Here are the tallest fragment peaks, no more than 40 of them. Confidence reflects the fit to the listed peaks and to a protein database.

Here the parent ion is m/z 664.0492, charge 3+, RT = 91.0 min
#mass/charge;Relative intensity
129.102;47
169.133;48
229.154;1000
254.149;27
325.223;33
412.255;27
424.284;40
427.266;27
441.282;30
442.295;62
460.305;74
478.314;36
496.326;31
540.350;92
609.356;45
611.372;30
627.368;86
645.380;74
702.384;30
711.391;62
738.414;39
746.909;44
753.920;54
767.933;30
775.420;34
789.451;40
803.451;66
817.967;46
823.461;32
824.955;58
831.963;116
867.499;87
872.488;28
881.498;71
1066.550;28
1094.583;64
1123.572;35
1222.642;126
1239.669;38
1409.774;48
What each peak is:
129.102 a2+
229.154 y2+
254.149 b3+
441.282 int(LQKA)
702.384 b13-H2O++
711.391 b13++
767.933 b14++
831.963 b16++
872.488 b17-H2O++
881.498 b17++
1094.583 b10+
1222.642 b11+
Ranking:
#1 VGPVDEVRELQKAIGAVPL	0.90
Molecular formula: C89H152N24O27; Precursor mass error: -0.1 ppm; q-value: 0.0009; Source protein: Cathepsin D (CTSD, P07339); Residues: 302-320; Precursor neutral mass: 1989.126 Da

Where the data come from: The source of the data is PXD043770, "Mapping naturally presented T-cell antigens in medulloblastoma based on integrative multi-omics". Sample: Homo sapiens. Sample details: material: brain tumor tissue; clinical group: medulloblastoma; extract: HLA class II immunoprecipitation (Tü39 and L243). Undigested sample; no protease applied. Recorded with HCD fragmentation (instrument: Orbitrap Fusion Lumos).